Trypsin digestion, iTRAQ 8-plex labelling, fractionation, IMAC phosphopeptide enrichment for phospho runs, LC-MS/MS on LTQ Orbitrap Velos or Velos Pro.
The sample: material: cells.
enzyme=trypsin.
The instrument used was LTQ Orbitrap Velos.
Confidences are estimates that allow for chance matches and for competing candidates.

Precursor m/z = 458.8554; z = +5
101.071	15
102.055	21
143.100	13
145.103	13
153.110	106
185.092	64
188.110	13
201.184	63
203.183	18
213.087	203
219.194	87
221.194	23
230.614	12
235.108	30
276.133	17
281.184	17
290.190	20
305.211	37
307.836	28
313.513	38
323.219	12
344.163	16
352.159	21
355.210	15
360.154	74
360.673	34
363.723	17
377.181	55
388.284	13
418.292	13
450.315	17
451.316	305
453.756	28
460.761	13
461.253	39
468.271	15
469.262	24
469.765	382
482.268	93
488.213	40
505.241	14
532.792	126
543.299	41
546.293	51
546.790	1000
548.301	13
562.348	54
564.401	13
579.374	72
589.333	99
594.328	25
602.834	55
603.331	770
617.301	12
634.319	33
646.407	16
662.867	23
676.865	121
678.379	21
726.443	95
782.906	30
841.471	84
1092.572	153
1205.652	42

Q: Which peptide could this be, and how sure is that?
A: [+304.2054]-FRPSGGGELFPDFQK[+304.2054]
Confidence: very strong, 99%
Alternative assignments: none in contention

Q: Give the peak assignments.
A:
y(1) 451.316
y(2) 579.374
y(2)++ 290.190
y(3) 726.443
y(3)++ 363.723
y(4) 841.471
y(5)++ 469.765
y(6)++ 543.299
b(6)++ 453.756
b(7)++ 482.268
b(8) 1092.572
b(8)++ 546.790
b(9) 1205.652
b(9)++ 603.331
b(10)++ 676.865
b(12)++ 782.906
y(2)-NH3 562.348
y(3)-NH3++ 355.210
y(5)-H2O++ 460.761
y(5)-NH3++ 461.253
b(9)-H2O++ 594.328
internal PS 185.092
internal PD 213.087
internal FQ 276.133
internal FPD 360.154
internal PDFQ 488.213
imm Q 101.071
imm E 102.055
cleaved tag 305.211

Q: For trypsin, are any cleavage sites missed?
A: No missed sites.

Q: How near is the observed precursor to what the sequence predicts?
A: theoretical_mz=458.8546; error=+1.7 ppm.

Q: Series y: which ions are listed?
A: y1, y2, y3, y4, y5 and y6.